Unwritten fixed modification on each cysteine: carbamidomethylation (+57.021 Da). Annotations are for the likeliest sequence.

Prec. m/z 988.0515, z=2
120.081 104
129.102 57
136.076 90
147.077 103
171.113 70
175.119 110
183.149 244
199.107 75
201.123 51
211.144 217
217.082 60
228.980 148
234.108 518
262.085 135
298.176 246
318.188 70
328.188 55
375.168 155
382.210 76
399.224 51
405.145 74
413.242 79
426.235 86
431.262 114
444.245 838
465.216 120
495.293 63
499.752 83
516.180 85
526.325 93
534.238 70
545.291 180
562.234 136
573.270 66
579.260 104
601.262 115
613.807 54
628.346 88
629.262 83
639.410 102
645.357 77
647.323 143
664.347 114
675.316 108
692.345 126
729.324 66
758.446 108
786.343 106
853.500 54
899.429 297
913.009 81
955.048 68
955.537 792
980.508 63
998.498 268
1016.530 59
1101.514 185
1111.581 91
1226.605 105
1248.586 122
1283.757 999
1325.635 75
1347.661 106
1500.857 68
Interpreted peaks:
431.26 → y_4
645.36 → y_6
758.45 → y_7
1283.76 → y_12
465.22 → b_4
579.26 → b_5
692.35 → b_6
129.10 → y_1-H2O
562.23 → b_5-NH3
628.35 → b_6-CH4SO
675.32 → b_6-NH3
664.35 → a_6
328.19 → int. LVD
375.17 → int. IM(+15.99)N
413.24 → int. IPTT
426.24 → int. NIPT
526.33 → int. PTTLI
639.41 → int. PTTLIL
120.08 → Imm-F
Putative peptide: FGIM(+15.99)NIPTTLILVDGQVK
Estimated probability: 90%
Alternative assignments: nothing close
PTMs: oxidation on M4
Chemical formula: C90H151N21O26S
Calculated monoisotopic mass: 1974.0860 Da
Explained intensity: 30%
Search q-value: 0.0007
Precursor neutral mass: 1974.088 Da
Order taken from the database: F1-M4, P7-I11, V13-D14, G15-K18

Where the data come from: Sample conditions: organism: Metallosphaera javensis and Candidatus Micrarchaeota ARM-1; material: whole cells; treatment: co-culture with symbiont ARM-1. The proteins had been digested by trypsin. Data were collected with HCD fragmentation on Orbitrap Exploris 480.